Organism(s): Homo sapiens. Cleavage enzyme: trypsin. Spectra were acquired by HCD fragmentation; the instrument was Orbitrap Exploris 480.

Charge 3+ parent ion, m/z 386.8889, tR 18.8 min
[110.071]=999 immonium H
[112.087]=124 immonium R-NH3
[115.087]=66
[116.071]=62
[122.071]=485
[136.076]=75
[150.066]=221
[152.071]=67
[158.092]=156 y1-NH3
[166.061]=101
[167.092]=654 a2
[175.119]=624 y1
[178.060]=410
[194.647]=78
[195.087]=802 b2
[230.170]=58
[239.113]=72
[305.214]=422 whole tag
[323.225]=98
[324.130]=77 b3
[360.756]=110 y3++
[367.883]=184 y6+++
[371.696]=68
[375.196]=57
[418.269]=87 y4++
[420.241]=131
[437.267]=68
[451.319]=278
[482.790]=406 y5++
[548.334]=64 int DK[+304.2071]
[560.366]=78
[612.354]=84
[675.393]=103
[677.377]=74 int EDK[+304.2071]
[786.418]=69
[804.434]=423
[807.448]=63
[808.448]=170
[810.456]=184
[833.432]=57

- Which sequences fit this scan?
  GHEDK[+304.2071]IR
Certainty: 0.95